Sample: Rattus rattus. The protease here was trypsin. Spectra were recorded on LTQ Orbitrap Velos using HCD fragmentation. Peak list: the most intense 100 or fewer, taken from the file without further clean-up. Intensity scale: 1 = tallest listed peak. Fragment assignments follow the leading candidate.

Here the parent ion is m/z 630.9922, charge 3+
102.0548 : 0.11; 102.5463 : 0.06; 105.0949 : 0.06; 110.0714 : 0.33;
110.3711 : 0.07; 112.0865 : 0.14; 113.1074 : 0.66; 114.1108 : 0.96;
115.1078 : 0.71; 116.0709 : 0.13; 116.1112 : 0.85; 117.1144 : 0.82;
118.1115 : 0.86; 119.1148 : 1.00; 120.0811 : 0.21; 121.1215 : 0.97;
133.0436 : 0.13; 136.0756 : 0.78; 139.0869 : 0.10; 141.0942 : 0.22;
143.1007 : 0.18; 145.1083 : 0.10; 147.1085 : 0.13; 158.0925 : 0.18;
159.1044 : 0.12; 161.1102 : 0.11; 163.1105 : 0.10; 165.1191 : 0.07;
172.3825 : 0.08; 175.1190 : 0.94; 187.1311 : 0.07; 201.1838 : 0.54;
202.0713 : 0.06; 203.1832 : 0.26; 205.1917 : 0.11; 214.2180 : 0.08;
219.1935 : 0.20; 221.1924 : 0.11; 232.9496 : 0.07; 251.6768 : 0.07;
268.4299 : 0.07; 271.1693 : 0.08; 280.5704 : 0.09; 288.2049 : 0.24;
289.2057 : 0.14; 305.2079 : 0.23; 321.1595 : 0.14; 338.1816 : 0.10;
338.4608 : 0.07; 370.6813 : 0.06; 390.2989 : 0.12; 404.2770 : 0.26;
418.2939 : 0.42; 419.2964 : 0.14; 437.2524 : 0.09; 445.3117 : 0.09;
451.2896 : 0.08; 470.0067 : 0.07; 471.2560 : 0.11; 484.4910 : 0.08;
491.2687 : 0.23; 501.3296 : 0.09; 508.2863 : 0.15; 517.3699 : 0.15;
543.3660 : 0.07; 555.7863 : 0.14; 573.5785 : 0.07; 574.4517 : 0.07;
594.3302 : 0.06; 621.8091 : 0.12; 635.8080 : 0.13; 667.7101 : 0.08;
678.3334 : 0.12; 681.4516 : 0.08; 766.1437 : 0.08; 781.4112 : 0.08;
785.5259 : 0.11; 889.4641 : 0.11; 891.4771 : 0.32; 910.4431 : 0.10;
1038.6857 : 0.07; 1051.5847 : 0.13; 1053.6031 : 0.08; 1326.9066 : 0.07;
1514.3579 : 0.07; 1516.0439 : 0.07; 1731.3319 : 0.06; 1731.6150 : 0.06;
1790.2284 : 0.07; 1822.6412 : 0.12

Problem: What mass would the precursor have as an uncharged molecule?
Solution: Neutral mass = 3 × (m/z − 1.00728) = 1889.955 Da.

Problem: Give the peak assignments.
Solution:
* 175.1190 = y1
* 338.1816 = y2
* 437.2524 = y3
* 508.2863 = y4
* 781.4112 = y6
* 910.4431 = y7
* 418.2939 = b1
* 491.2687 = b5²⁺
* 555.7863 = b6²⁺
* 635.8080 = b7²⁺
* 158.0925 = y1-NH3
* 321.1595 = y2-NH3
* 390.2989 = a1
* 102.0548 = imm. E
* 112.0865 = imm. R-NH3
* 133.0436 = imm. C(cam)
* 136.0756 = imm. Y
* 305.2079 = cleaved tag
* 113.1074 = tag reporter
* 114.1108 = tag reporter
* 115.1078 = tag reporter
* 116.1112 = tag reporter
* 117.1144 = tag reporter
* 118.1115 = tag reporter
* 119.1148 = tag reporter
* 121.1215 = tag reporter
* 419.2964 = b1+i

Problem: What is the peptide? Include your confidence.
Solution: [iTRAQ8plex]-LERYDEC[Carbamidomethyl]LAVYR (99%)